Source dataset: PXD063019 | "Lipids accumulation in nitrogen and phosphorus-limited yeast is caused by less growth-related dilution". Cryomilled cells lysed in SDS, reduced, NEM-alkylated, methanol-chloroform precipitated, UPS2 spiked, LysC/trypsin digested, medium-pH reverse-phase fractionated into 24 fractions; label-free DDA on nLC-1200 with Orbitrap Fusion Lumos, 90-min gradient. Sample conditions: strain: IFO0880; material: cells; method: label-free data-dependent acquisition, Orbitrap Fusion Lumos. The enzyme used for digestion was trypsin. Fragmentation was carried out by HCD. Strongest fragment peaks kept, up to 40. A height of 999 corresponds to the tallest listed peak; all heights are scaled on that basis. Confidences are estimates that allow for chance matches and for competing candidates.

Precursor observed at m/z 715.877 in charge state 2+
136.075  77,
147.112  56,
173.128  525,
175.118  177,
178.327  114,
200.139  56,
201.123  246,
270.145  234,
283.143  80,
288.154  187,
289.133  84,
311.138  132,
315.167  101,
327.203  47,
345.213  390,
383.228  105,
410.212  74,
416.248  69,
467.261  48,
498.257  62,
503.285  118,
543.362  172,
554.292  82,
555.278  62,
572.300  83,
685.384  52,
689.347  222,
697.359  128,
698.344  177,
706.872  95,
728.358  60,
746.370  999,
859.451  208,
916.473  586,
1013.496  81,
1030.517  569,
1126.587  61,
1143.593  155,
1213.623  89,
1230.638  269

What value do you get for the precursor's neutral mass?
1429.739 Da, obtained as 2 × (m/z − 1.00728).

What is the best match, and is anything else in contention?
SLSLNGIGGESAPTK
P(correct): 0.99

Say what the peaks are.
147.112 = y1, 345.213 = y3, 416.248 = y4, 503.285 = y5, 689.347 = y7, 746.370 = y8, 859.451 = y9, 916.473 = y10, 1030.517 = y11, 1143.593 = y12, 1230.638 = y13, 201.123 = b2, 288.154 = b3, 572.300 = b6, 685.384 = b7, 327.203 = y3-H2O, 728.358 = y8-H2O, 1013.496 = y11-NH3, 1126.587 = y12-NH3, 1213.623 = y13-NH3, 270.145 = b3-H2O, 383.228 = b4-H2O, 498.257 = b5-NH3, 554.292 = b6-H2O, 555.278 = b6-NH3, 173.128 = a2, 706.872 = precursor-H2O²⁺, 315.167 = int. SLN

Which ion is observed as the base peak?
m/z 746.370 is identified as y8, representing the last 8 residues (GGESAPTK), charge 1+.

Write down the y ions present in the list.
y1, y3, y4, y5, y7, y8, y9, y10, y11, y12 and y13.